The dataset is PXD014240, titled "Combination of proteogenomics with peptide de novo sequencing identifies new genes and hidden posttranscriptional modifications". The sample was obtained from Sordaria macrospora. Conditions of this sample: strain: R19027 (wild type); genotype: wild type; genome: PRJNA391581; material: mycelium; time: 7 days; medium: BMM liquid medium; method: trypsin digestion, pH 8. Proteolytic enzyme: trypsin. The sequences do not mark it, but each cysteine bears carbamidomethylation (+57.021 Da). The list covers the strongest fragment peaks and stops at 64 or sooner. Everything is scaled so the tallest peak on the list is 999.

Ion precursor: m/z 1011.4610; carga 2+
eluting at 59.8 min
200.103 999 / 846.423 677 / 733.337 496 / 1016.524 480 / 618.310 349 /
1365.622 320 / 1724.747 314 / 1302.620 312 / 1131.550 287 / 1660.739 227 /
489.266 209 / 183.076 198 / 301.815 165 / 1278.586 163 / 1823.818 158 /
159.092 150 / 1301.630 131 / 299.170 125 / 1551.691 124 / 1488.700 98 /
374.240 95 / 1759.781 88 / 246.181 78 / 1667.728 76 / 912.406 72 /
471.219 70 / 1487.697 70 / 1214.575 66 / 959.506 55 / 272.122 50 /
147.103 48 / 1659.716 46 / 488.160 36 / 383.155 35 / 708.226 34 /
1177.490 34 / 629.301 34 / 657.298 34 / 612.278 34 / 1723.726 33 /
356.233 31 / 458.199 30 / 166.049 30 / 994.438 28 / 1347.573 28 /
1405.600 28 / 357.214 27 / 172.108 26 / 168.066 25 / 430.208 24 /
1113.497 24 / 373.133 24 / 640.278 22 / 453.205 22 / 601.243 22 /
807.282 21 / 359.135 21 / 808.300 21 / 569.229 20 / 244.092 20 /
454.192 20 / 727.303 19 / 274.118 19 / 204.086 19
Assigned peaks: 246.181 = y2, 374.240 = y3, 489.266 = y4, 618.310 = y5, 733.337 = y6, 846.423 = y7, 959.506 = y8, 1016.524 = y9, 1131.550 = y10, 1278.586 = y11, 1365.622 = y12, 1551.691 = y13, 200.103 = b2, 299.170 = b3, 471.219 = b5, 657.298 = b6, 357.214 = y3-NH3, 1487.697 = y13-CH4SO, 183.076 = b2-NH3, 453.205 = b5-H2O, 454.192 = b5-NH3, 640.278 = b6-NH3, 727.303 = b7-NH3, 172.108 = a2, 629.301 = a6, 244.092 = internal DQ, 272.122 = internal VGD, 274.118 = internal WS, 359.135 = internal GDW, 373.133 = internal EDQ, 488.160 = internal DEDQ, 159.092 = imm W, 1488.700 = y13-CH4SO 13C
Sequences that fit: {"AQVGDWSM[Oxidation]DGILDEDQVK": "99%"}
Share of listed intensity explained: 71% | Bonds covered: 14 of 17 | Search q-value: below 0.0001 | Protein match: Oxysterol-binding protein (SMACR_06422, A0A8S8ZH84) | Residues: 449-466 | Species: Sordaria macrospora | Order not fixed by the main ion series: A1-Q2, G4-D5, V17-K18